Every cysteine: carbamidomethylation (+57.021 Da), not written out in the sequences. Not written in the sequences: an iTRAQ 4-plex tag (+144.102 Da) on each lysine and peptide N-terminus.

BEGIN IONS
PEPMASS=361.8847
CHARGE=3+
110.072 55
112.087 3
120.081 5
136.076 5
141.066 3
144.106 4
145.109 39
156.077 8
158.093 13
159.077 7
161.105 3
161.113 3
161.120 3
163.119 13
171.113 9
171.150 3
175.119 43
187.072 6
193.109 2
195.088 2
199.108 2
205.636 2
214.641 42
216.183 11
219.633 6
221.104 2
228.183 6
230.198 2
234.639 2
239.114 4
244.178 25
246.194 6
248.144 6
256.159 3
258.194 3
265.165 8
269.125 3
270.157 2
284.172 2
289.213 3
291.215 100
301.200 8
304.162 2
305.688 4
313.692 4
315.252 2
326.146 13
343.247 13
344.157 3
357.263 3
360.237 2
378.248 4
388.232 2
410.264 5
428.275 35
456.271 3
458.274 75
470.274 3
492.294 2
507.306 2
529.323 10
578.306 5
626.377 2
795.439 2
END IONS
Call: VVDPTHK
Confidence in the match: 0.99
Elemental formula: C43[13C]6H82N12[15N]2O13
Calculated monoisotopic mass: 1082.6328 Da
Mass error: -0.5 ppm
Explained intensity: 66%
Observed mass: 1082.632 Da
Order taken from the database: none
Explained peaks: 110.07 imm. H; 145.11 intact tag; 171.11 PT-CO internal; 199.11 PT internal; 214.64 y2++; 216.18 a1+; 221.10 TH-H2O internal; 239.11 TH internal; 244.18 b1+; 256.16 y3-H2O++; 265.17 y3++; 291.22 y1+; 313.69 y4++; 315.25 a2+; 343.25 b2+; 410.26 y2-H2O+; 428.28 y2+; 458.27 b3+; 529.32 y3+; 626.38 y4+

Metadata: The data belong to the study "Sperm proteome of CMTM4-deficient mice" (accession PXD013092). Sample species: Mus musculus. Sample details: material: sperm; itraq mix: Cmtm4 knockout and wild type. Enzyme used for proteolysis: trypsin. Data were collected on Q Exactive.